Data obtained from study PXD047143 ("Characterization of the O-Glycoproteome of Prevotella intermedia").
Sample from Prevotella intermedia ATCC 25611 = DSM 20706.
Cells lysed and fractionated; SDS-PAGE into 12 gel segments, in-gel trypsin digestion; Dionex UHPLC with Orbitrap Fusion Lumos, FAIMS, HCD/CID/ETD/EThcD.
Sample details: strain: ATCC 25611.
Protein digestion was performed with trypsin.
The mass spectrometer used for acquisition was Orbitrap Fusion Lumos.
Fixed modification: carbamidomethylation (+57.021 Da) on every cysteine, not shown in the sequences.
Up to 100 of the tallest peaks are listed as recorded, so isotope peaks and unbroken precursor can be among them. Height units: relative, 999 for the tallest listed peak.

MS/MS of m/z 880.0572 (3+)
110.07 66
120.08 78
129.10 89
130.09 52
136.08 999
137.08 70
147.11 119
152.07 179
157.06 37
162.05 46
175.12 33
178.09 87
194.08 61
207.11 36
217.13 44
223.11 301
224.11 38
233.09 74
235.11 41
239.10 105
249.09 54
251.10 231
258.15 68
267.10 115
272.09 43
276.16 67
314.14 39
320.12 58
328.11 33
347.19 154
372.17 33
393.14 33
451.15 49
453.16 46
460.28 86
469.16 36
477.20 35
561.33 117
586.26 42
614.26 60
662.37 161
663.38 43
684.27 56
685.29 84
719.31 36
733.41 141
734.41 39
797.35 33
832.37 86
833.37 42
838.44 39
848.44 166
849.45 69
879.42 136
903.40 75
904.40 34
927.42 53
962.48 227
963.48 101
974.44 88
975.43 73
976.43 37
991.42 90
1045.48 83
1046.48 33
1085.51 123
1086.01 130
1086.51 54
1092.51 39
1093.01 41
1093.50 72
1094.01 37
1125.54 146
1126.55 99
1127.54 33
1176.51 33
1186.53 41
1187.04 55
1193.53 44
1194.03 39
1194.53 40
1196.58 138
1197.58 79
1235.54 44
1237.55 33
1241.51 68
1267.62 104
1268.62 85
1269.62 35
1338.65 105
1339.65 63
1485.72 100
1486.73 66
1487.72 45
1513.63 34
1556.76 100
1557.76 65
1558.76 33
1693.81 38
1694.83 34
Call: unassigned
Precursor neutral mass: 2637.150 Da